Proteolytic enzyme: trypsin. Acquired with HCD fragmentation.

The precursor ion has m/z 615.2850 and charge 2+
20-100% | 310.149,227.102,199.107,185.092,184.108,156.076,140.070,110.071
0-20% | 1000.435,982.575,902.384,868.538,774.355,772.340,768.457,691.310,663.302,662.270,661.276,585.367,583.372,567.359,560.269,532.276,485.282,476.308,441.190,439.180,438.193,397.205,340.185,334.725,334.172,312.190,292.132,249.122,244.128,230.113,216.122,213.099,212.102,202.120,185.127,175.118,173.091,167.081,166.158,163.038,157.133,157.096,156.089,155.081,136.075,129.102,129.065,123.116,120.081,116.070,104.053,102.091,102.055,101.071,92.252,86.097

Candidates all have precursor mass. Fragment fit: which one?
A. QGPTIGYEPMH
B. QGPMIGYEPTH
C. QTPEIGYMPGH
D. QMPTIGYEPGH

Answer: C
Matched b and y ions stand at 1 for A, 1 for B, 7 for C and 3 for D.

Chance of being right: 99%
Assignments: imm(L/I) (86.097); a1 (101.071); imm(E) (102.055); imm(M) (104.053); imm(H) (110.071); imm(Y) (136.075); PG internal (155.081); y1 (156.076); TP internal (199.107); a2 (202.120); b2-H2O (212.102); y2 (213.099); PE internal (227.102); b2 (230.113); y3 (310.149); IGY internal (334.172); PEI internal (340.185); PEIG internal (397.205); b4-H2O (438.193); b4-NH3 (439.180); y4 (441.190); PEIGY internal (560.269); y6 (661.276); PEIGYM internal (691.310); y7 (774.355); b9-NH3 (1000.435)